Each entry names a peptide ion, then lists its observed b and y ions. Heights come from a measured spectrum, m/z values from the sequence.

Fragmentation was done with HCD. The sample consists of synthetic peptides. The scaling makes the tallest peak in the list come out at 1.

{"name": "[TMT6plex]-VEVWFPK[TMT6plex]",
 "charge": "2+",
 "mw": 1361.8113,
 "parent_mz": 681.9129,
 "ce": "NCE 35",
 "Mz": [329.239,376.276,458.281,473.328,557.350,620.397,743.429,806.476,890.497,905.545,1034.587],
 "height": [0.28,0.16,0.53,1.00,0.38,0.28,0.27,0.18,0.23,0.07,0.09],
 "label": ["b1","y1","b2","y2","b3","y3","b4","y4","b5","y5","y6"]}

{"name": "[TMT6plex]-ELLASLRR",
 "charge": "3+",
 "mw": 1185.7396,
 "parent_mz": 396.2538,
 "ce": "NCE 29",
 "Mz": [175.119,222.656,266.172,301.690,331.220,358.232,359.213,414.774,444.304,472.297,506.821,531.336,602.373,656.418,715.457,743.450,828.541],
 "height": [0.47,0.07,0.06,0.05,0.06,0.07,0.37,0.28,0.12,1.00,0.29,0.11,0.11,0.16,0.02,0.09,0.01],
 "label": ["y1","y3^2","y4^2","y5^2","y2","y6^2","b1","y7^2","y3","b2","b7^2","y4","y5","b4","y6","b5","y7"]}

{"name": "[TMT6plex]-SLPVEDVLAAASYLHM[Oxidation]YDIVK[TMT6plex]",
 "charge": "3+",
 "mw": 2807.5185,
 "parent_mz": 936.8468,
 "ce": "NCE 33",
 "Mz": [317.202,376.276,430.286,475.344,575.810,588.428,626.407,632.352,703.455,755.450,757.400,792.918,866.518,870.477,898.493,969.545,972.011,1013.554,1082.630,1111.056,1150.613,1153.667,1190.127,1224.704,1295.741,1382.773],
 "height": [0.29,1.00,0.71,0.33,0.63,0.54,0.12,0.12,0.33,0.10,0.17,0.12,0.67,0.58,0.52,0.48,0.15,0.38,0.21,0.17,0.29,0.27,0.10,0.10,0.21,0.10],
 "label": ["b1","y1","b2","y2","y7^2","y3","b4","y8^2","y4","b5","y10^2","y11^2","y5","b6","b15^2","b7","b16^2","y6","b8","b18^2","y7","b9","y19^2","b10","b11","b12"]}

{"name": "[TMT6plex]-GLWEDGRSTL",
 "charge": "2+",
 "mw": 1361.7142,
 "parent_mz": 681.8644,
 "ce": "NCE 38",
 "Mz": [132.102,233.150,287.192,320.182,400.276,522.277,533.304,565.793,586.355,616.317,648.331,715.398,777.374,830.425,887.446,963.453,1076.537],
 "height": [0.04,0.10,0.23,0.02,0.25,0.26,1.00,0.05,0.20,0.06,0.15,0.26,0.07,0.68,0.10,0.11,0.07],
 "label": ["y1","y2","b1","y3","b2","b7^2","y5","b8^2","b3","b9^2","y6","b4","y7","b5","b6","y8","y9"]}

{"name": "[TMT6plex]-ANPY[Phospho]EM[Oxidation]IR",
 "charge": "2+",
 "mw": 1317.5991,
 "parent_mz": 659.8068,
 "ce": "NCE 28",
 "Mz": [175.119,288.203,301.207,415.250,435.238,452.685,509.707,755.333,884.375,904.363,1018.406,1031.411,1144.495],
 "height": [0.30,0.09,0.38,1.00,0.07,0.01,0.01,0.03,0.07,0.30,0.10,0.05,0.06],
 "label": ["y1","y2","b1","b2","y3","y6^2","y7^2","b4","b5","y6","y7","b6","b7"]}

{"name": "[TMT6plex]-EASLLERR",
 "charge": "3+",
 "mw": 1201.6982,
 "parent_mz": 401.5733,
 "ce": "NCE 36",
 "Mz": [166.114,175.119,230.635,287.177,331.220,343.719,359.213,387.235,422.754,430.250,460.263,514.801,517.282,573.347,630.366,686.431,743.450,773.463,844.500,872.493],
 "height": [0.47,0.78,0.03,0.06,0.17,0.04,0.27,0.06,0.26,0.43,0.09,0.09,1.00,0.07,0.36,0.02,0.09,0.03,0.05,0.08],
 "label": ["y2^2","y1","y3^2","y4^2","y2","y5^2","b1","y6^2","y7^2","b2","y3","b7^2","b3","y4","b4","y5","b5","y6","y7","b6"]}

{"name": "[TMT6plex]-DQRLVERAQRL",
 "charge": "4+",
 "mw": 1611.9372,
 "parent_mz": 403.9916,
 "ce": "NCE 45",
 "Mz": [132.102,288.203,315.182,322.204,345.197,371.724,376.223,386.725,416.262,421.258,423.590,436.259,442.588,473.256,485.780,487.299,492.801],
 "height": [0.03,0.04,0.23,0.05,1.00,0.05,0.02,0.05,0.06,0.03,0.06,0.38,0.01,0.07,0.03,0.10,0.07],
 "label": ["y1","y2","b3^2","y5^2","b1","b4^2","b7^3","y6^2","y3","b5^2","y10^3","y7^2","b9^3","b2","b6^2","y4","y8^2"]}

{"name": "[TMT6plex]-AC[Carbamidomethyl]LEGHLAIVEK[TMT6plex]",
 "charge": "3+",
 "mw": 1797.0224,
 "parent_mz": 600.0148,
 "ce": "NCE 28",
 "Mz": [376.276,449.226,505.318,505.768,519.829,541.287,548.340,574.322,597.829,604.387,647.363,703.365,711.884,717.471,760.386,788.508,897.445,901.592],
 "height": [0.12,0.84,0.31,0.50,0.02,1.00,0.03,0.02,0.38,0.49,0.11,0.07,0.05,0.33,0.13,0.42,0.07,0.10],
 "label": ["y1","b6^2","y2","b7^2","y7^2","b8^2","y8^2","b3","b9^2","y3","b10^2","b4","b11^2","y4","b5","y5","b6","y6"]}

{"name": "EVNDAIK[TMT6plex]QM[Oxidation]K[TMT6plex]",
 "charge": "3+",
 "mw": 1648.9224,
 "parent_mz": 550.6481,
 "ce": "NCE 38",
 "Mz": [229.118,376.276,458.188,504.817,523.311,561.359,596.878,651.370,654.391,711.413],
 "height": [0.19,0.73,0.06,1.00,0.22,0.45,0.33,0.23,0.25,0.64],
 "label": ["b2","y1","b4","y4^2","y2","y5^2","y6^2","y3","y7^2","y8^2"]}

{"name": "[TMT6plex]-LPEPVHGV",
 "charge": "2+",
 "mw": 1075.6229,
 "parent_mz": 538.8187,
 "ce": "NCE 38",
 "Mz": [175.108,312.167,343.254,411.235,440.307,451.768,480.279,508.288,569.350,666.402,734.383,765.471],
 "height": [0.03,1.00,0.88,0.01,0.04,0.15,0.08,0.07,0.56,0.11,0.04,0.62],
 "label": ["y2","y3","b1","y4","b2","b6^2","b7^2","y5","b3","b4","y7","b5"]}

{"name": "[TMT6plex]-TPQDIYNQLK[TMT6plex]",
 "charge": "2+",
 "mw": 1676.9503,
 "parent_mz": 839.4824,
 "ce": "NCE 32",
 "Mz": [331.218,376.276,489.360,556.329,617.418,671.356,674.377,731.461,784.440,894.525,947.504,1007.609,1061.547,1122.636,1189.605,1250.694,1302.689,1347.747],
 "height": [1.00,0.46,0.20,0.07,0.16,0.62,0.23,0.25,0.17,0.35,0.11,0.40,0.09,0.14,0.15,0.04,0.10,0.83],
 "label": ["b1","y1","y2","b3","y3","b4","y9^2","y4","b5","y5","b6","y6","b7","y7","b8","y8","b9","y9"]}

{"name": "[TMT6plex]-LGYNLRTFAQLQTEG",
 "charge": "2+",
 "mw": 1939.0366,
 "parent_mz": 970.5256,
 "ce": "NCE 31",
 "Mz": [306.130,343.254,434.188,563.339,597.845,633.364,677.382,697.393,753.935,817.964,868.488,933.010,1194.683,1265.720,1393.779,1506.863,1597.797],
 "height": [0.09,0.25,0.05,0.07,0.06,0.09,0.06,0.43,0.34,1.00,0.46,0.59,0.09,0.07,0.10,0.09,0.14],
 "label": ["y3","b1","y4","b3","b8^2","b9^2","b4","b10^2","b11^2","b12^2","b13^2","b14^2","b8","b9","b10","b11","y14"]}

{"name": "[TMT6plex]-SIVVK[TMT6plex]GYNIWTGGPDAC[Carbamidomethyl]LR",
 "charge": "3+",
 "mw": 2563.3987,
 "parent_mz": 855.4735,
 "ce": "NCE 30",
 "Mz": [175.119,288.203,317.202,430.286,493.344,519.271,521.855,529.355,603.387,660.408,716.950,731.350,788.372,809.990,845.393,860.514,889.024,917.535,946.441,968.999,1018.533,1023.575,1068.067,1124.609,1132.520,1245.604],
 "height": [0.43,0.08,0.24,0.21,0.30,1.00,0.11,0.17,0.35,0.98,0.97,0.12,0.14,0.42,0.47,0.44,0.09,0.24,0.55,0.14,0.18,0.68,0.20,0.15,0.67,0.15],
 "label": ["y1","y2","b1","b2","b5^2","y4","b6^2","b3","b7^2","b8^2","b9^2","y6","y7","b10^2","y8","b11^2","b12^2","b13^2","y9","y15^2","y16^2","b15^2","y17^2","y18^2","y10","y11"]}